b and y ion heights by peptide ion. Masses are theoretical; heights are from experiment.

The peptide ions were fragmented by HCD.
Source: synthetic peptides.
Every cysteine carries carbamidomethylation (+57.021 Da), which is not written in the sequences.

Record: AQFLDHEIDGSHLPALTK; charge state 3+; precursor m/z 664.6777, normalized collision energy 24
> [147.113,12] y1
> [200.103,43] b2
> [248.160,9] y2
> [347.171,16] b3
> [361.245,2] y3
> [390.242,12] y7 2+
> [433.758,2] y8 2+
> [460.255,2] b4
> [462.269,45] y9 2+
> [519.783,3] y10 2+
> [529.334,31] y5
> [575.282,3] b5
> [576.325,5] y11 2+
> [640.846,2] y12 2+
> [642.419,13] y6
> [675.807,24] b12 2+
> [709.375,18] y13 2+
> [732.349,18] b13 2+
> [766.889,26] y14 2+
> [779.477,4] y7
> [816.394,5] b15 2+
> [823.431,33] y15 2+
> [841.384,4] b7
> [866.509,2] y8
> [872.936,11] b16 2+
> [896.965,100] y16 2+
> [923.460,6] b17 2+
> [954.468,2] b8
> [1038.558,4] y10
> [1069.495,17] b9
> [1151.642,2] y11
> [1213.548,3] b11
> [1280.684,2] y12
> [1463.691,2] b13

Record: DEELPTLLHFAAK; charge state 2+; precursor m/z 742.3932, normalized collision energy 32
> [147.113,3] y1
> [218.150,3] y2
> [245.077,73] b2
> [289.187,3] y3
> [374.119,89] b3
> [436.255,8] y4
> [450.769,2] y8 2+
> [487.203,5] b4
> [499.295,26] y9 2+
> [555.837,5] y10 2+
> [573.314,16] y5
> [584.256,1] b5
> [620.358,1] y11 2+
> [684.880,1] y12 2+
> [686.398,9] y6
> [798.388,1] b7
> [799.482,7] y7
> [900.530,8] y8
> [997.583,100] y9
> [1048.531,1] b9
> [1110.667,6] y10
> [1195.599,1] b10
> [1239.710,3] y11
> [1266.636,1] b11
> [1337.674,1] b12

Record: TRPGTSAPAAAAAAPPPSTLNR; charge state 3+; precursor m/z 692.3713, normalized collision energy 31
> [175.119,1] y1
> [258.156,3] b2
> [289.162,1] y2
> [336.177,1] b7 2+
> [344.193,4] y6 2+
> [384.704,4] b8 2+
> [392.719,24] y7 2+
> [402.246,1] y3
> [412.230,1] b4
> [420.222,10] b9 2+
> [441.246,43] y8 2+
> [455.741,36] b10 2+
> [476.764,2] y9 2+
> [491.259,65] b11 2+
> [503.294,1] y4
> [512.283,1] y10 2+
> [513.278,2] b5
> [526.778,43] b12 2+
> [562.296,15] b13 2+
> [590.326,1] y5
> [597.815,3] b14 2+
> [600.310,1] b6
> [671.347,7] b7
> [687.378,13] y6
> [743.394,1] b17 2+
> [768.400,1] b8
> [784.431,16] y7
> [837.434,1] b19 2+
> [839.437,5] b9
> [881.484,100] y8
> [910.474,7] b10
> [952.521,11] y9
> [981.511,6] b11
> [1023.558,7] y10
> [1052.548,4] b12
> [1094.595,2] y11
> [1123.585,4] b13
> [1165.632,1] y12
> [1194.623,17] b14

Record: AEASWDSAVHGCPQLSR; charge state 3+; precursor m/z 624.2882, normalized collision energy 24
> [201.087,37] b2
> [262.151,1] y2
> [272.124,9] b3
> [359.156,4] b4
> [477.732,4] y8 2+
> [545.235,1] b5
> [562.785,2] y10 2+
> [600.346,3] y5
> [606.301,13] y11 2+
> [663.815,30] y12 2+
> [756.854,37] y13 2+
> [760.377,1] y6
> [800.370,54] y14 2+
> [805.357,1] b15 2+
> [817.398,8] y7
> [835.889,100] y15 2+
> [900.410,3] y16 2+
> [954.457,7] y8
> [1053.526,1] y9

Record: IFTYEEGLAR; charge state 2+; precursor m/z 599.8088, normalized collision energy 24
> [175.119,2] y1
> [246.156,3] y2
> [261.160,45] b2
> [337.677,1] y6 2+
> [359.240,1] y3
> [362.207,14] b3
> [416.262,9] y4
> [419.209,2] y7 2+
> [469.733,10] y8 2+
> [525.271,1] b4
> [543.267,9] y9 2+
> [545.304,13] y5
> [654.313,1] b5
> [674.347,24] y6
> [783.356,1] b6
> [837.410,30] y7
> [840.377,1] b7
> [938.458,100] y8
> [953.461,1] b8
> [1024.499,1] b9
> [1085.526,14] y9

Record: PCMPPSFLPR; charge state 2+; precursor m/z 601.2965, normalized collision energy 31
> [175.119,18] y1
> [258.091,59] b2
> [272.172,11] y2
> [389.131,13] b3
> [407.235,26] y7 2+
> [716.409,25] y6
> [813.462,100] y7
> [944.502,42] y8
> [1104.533,16] y9

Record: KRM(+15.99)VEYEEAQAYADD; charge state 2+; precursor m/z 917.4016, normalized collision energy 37
> [249.072,100] y2
> [320.109,56] y3
> [476.731,45] b7 2+
> [541.253,88] b8 2+
> [576.771,93] b9 2+
> [640.801,81] b10 2+
> [660.350,57] b5
> [676.319,42] b11 2+
> [952.456,38] b7
> [1081.498,60] b8
> [1152.535,84] b9

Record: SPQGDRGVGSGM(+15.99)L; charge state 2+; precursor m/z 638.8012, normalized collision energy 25
> [132.102,3] y1
> [185.092,16] b2
> [279.137,18] y2
> [313.151,7] b3
> [336.159,18] y3
> [370.172,6] b4
> [423.191,10] y4
> [471.225,1] b10 2+
> [480.212,37] y5
> [485.199,7] b5
> [499.736,14] b11 2+
> [546.759,37] y11 2+
> [573.254,100] b12 2+
> [579.281,4] y6
> [595.285,64] y12 2+
> [636.302,7] y7
> [641.300,10] b6
> [698.322,5] b7
> [792.403,8] y8
> [797.390,62] b8
> [854.411,16] b9
> [907.430,10] y9
> [941.444,23] b10
> [964.452,59] y10
> [998.465,22] b11
> [1092.510,28] y11
> [1145.500,5] b12

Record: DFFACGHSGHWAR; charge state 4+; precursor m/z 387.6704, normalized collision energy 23
> [175.119,7] y1
> [216.621,4] y3 2+
> [246.156,5] y2
> [263.103,17] b2
> [285.151,2] y4 2+
> [356.491,20] y9 3+
> [380.170,57] y10 3+
> [425.707,14] y7 2+
> [429.193,68] y11 3+
> [432.235,36] y3
> [454.218,39] y8 2+
> [534.233,100] y9 2+
> [569.294,3] y4
> [569.752,78] y10 2+
> [626.316,10] y5
> [713.348,18] y6
> [907.428,2] y8

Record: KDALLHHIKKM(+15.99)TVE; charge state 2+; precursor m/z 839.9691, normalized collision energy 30
> [148.060,2] y1
> [244.129,11] b2
> [247.129,4] y2
> [315.166,4] b3
> [428.250,13] b4
> [495.212,6] y4
> [528.819,3] b9 2+
> [541.334,23] b5
> [569.805,4] y9 2+
> [592.867,11] b10 2+
> [623.307,17] y5
> [626.348,3] y10 2+
> [666.384,18] b11 2+
> [678.393,40] b6
> [716.908,21] b12 2+
> [718.408,33] y12 2+
> [751.402,16] y6
> [766.443,100] b13 2+
> [775.922,14] y13 2+
> [815.452,24] b7
> [864.486,9] y7
> [928.536,31] b8
> [1001.545,22] y8
> [1056.631,16] b9
> [1138.604,17] y9
> [1184.726,13] b10
> [1251.688,5] y10

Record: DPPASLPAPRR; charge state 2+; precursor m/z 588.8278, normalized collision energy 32
> [175.119,3] y1
> [213.087,1] b2
> [298.685,1] y5 2+
> [310.140,1] b3
> [381.177,1] b4
> [398.743,1] y7 2+
> [428.273,1] y3
> [434.262,1] y8 2+
> [468.209,1] b5
> [482.788,7] y9 2+
> [499.310,1] y4
> [531.314,100] y10 2+
> [581.293,1] b6
> [596.363,4] y5
> [709.447,1] y6
> [796.479,1] y7
> [867.516,1] y8
> [964.569,2] y9
> [1002.537,1] b10

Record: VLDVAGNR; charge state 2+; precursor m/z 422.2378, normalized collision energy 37
> [175.119,39] y1
> [213.160,16] b2
> [328.187,17] b3
> [346.183,16] y3
> [417.220,43] y4
> [516.289,60] y5
> [631.316,100] y6
> [744.400,21] y7

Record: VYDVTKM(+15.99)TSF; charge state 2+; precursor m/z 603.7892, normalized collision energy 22
> [166.086,28] y1
> [253.118,22] y2
> [263.139,61] b2
> [354.166,4] y3
> [365.676,1] y6 2+
> [378.166,55] b3
> [415.210,1] y7 2+
> [427.210,1] b7 2+
> [472.723,2] y8 2+
> [477.234,16] b4
> [477.734,6] b8 2+
> [501.201,5] y4
> [521.250,14] b9 2+
> [554.255,16] y9 2+
> [578.282,7] b5
> [629.296,19] y5
> [706.377,3] b6
> [730.344,53] y6
> [829.412,25] y7
> [853.412,5] b7
> [944.439,100] y8
> [954.460,17] b8
> [1041.492,16] b9
> [1107.503,13] y9